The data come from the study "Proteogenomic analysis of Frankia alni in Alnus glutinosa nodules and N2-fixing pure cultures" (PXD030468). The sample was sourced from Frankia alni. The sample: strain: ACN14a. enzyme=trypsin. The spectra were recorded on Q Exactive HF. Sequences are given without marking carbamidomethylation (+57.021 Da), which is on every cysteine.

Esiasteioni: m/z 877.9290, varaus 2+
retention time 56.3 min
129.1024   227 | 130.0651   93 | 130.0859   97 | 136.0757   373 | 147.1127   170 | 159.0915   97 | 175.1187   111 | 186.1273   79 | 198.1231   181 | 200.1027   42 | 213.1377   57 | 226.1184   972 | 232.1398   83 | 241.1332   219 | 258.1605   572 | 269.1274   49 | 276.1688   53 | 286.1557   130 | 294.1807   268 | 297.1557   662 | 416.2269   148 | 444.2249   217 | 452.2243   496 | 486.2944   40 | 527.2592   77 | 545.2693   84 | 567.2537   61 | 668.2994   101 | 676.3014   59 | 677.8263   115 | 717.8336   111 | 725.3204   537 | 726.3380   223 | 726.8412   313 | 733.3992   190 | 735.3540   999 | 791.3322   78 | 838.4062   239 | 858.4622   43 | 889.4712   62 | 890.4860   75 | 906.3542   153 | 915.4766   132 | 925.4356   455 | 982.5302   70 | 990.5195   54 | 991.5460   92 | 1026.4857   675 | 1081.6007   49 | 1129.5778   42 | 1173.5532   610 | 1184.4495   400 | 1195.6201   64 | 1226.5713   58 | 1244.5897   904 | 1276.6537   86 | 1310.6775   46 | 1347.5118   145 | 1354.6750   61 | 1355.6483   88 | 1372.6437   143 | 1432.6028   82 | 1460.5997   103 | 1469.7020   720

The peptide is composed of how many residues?
Length: 16 residues.

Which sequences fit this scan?
WVPQAFTSLGTDGYGR
Estimated confidence: 99%

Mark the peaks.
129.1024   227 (?) | 130.0651   93 (?) | 130.0859   97 (?) | 136.0757   373 (Y immonium) | 147.1127   170 (?) | 159.0915   97 (W immonium) | 175.1187   111 (y1+) | 186.1273   79 (?) | 198.1231   181 (internal PQ-CO) | 200.1027   42 (internal QA) | 213.1377   57 (?) | 226.1184   972 (internal PQ) | 232.1398   83 (y2+) | 241.1332   219 (?) | 258.1605   572 (a2+) | 269.1274   49 (?) | 276.1688   53 (?) | 286.1557   130 (b2+) | 294.1807   268 (?) | 297.1557   662 (internal PQA) | 416.2269   148 (?) | 444.2249   217 (internal PQAF) | 452.2243   496 (y4+) | 486.2944   40 (?) | 527.2592   77 (?) | 545.2693   84 (internal PQAFT) | 567.2537   61 (y5+) | 668.2994   101 (y6+) | 676.3014   59 (?) | 677.8263   115 (y13-H2O++) | 717.8336   111 (?) | 725.3204   537 (y7+) | 726.3380   223 (?) | 726.8412   313 (y14-NH3++) | 733.3992   190 (?) | 735.3540   999 (y14++) | 791.3322   78 (?) | 838.4062   239 (y8+) | 858.4622   43 (?) | 889.4712   62 (?) | 890.4860   75 (?) | 906.3542   153 (?) | 915.4766   132 (?) | 925.4356   455 (y9+) | 982.5302   70 (?) | 990.5195   54 (?) | 991.5460   92 (?) | 1026.4857   675 (y10+) | 1081.6007   49 (?) | 1129.5778   42 (?) | 1173.5532   610 (y11+) | 1184.4495   400 (?) | 1195.6201   64 (?) | 1226.5713   58 (y12-H2O+) | 1244.5897   904 (y12+) | 1276.6537   86 (?) | 1310.6775   46 (?) | 1347.5118   145 (?) | 1354.6750   61 (?) | 1355.6483   88 (?) | 1372.6437   143 (y13+) | 1432.6028   82 (?) | 1460.5997   103 (?) | 1469.7020   720 (y14+)

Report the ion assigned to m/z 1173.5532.
At m/z 1173.5532: y11+, corresponding to the last 11 residues (FTSLGTDGYGR), charge 1+.

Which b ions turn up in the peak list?
b2.